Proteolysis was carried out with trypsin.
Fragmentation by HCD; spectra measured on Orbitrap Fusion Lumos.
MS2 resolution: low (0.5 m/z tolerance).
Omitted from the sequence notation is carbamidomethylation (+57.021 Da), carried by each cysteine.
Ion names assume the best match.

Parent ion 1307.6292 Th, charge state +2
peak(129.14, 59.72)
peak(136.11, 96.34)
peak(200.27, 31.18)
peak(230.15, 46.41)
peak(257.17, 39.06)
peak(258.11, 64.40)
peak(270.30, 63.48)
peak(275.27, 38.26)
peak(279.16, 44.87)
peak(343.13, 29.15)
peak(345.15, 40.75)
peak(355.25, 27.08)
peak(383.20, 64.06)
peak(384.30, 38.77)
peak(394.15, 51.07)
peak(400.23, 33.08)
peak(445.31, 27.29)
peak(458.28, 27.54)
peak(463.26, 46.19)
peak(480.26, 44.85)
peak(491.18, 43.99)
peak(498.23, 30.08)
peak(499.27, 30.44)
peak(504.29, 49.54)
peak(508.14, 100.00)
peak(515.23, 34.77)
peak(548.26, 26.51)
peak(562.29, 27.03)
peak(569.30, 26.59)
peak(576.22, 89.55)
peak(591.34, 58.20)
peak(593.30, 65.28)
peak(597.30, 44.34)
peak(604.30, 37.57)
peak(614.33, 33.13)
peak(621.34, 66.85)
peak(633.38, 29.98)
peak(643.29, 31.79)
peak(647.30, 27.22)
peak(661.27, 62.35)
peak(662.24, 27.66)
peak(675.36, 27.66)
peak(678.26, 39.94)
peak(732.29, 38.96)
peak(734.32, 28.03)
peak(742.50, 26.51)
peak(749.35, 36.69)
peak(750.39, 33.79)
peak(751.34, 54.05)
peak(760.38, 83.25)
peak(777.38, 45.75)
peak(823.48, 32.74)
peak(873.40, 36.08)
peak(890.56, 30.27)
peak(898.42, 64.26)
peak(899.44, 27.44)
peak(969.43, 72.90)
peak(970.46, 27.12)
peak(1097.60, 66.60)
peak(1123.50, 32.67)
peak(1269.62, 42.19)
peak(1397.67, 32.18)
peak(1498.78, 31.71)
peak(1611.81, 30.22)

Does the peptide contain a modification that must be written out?
No, none.

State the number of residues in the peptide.
The peptide has 25 residues.

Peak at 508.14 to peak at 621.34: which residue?
gap=113.20; residue=leucine or isoleucine (L/I); residue mass=113.08

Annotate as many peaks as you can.
ion	m/z
y2 +QK	275.27
y5 +GGD	504.29
y6 +S	591.34
y7 +C	751.34
y8 +F	898.42
y9 +A	969.43
y10 +K	1097.60
y12 +GD	1269.62
y14 +GA	1397.67
y15 +T	1498.78
y16 +L	1611.81
b2 +YD	279.16
b3 +D	394.15
b4 +N	508.14
b5 +I	621.34
b6 +G	678.26
b7 +V	777.38
b8 +I	890.56
b16 2+	823.48
y1-H2O	129.14
y2-H2O	257.17
y7-NH3	734.32
b4-NH3	491.18
b5-NH3	604.30
b6-NH3	661.27
b7-NH3	760.38
b8-NH3	873.40
a4	480.26
a5	593.30
b6-NH3 iso1	662.24
y8 iso1	899.44
y9 iso1	970.46

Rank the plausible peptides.
YDDNIGVIILTGAGDKAFCSGGDQK
Estimated confidence: near certain